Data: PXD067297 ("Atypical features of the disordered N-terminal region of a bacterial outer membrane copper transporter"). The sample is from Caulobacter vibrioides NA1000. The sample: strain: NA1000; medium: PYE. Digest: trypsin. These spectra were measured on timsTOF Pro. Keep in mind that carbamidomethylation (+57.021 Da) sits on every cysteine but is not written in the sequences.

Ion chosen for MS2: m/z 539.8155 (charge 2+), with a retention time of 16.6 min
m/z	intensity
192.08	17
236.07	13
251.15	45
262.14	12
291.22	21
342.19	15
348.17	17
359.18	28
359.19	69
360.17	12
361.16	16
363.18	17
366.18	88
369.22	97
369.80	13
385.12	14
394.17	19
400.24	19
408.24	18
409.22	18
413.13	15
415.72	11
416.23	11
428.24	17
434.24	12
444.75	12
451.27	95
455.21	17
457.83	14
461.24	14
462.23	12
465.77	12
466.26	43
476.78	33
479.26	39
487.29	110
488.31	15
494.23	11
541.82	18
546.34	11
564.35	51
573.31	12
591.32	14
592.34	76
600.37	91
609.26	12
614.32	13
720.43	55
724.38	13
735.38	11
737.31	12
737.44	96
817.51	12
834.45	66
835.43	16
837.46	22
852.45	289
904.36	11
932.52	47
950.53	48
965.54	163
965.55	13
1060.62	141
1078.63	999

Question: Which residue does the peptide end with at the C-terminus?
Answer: Lysine, written K.

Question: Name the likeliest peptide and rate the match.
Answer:
1. LLDHIKPDK | 99%

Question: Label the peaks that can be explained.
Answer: 262.14 -> y2, 359.19 -> y3, 366.18 -> int. LDH, 369.22 -> y6^2, 400.24 -> b7-H2O^2, 451.27 -> a4, 461.24 -> b4-H2O, 479.26 -> b4, 487.29 -> y4, 564.35 -> a5, 592.34 -> b5, 600.37 -> y5, 720.43 -> b6, 737.44 -> y6, 817.51 -> b7, 834.45 -> y7-H2O, 835.43 -> y7-NH3, 852.45 -> y7, 932.52 -> b8, 965.54 -> y8, 1078.63 -> p

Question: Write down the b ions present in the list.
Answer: b4, b5, b6, b7 and b8.